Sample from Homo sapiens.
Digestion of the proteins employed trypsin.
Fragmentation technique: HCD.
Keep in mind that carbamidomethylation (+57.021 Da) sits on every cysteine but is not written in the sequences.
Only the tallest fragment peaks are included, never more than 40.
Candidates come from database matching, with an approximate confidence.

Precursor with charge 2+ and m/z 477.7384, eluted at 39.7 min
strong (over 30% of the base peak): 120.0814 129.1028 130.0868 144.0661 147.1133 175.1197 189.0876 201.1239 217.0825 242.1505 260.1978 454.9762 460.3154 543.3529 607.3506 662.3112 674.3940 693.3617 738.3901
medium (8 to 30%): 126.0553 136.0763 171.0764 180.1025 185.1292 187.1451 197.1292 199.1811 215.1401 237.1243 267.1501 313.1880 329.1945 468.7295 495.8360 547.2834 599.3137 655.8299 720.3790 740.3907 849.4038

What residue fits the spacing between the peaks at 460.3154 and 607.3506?
The separation is 147.0352, consistent with methionine (M) with oxidation at residue mass 147.0354.

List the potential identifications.
DTMM[+15.9949]SLLK [near certain]

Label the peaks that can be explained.
y1-H2O 129.1028
y1-NH3 130.0868
y1 147.1133
a2 189.0876
b2 217.0825
y2 260.1978
y4 460.3154
prec-H2O++ 468.7295
y5-CH4SO 543.3529
y5 607.3506
y6-CH4SO 674.3940
y6-H2O 720.3790
y6 738.3901

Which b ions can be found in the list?
b2.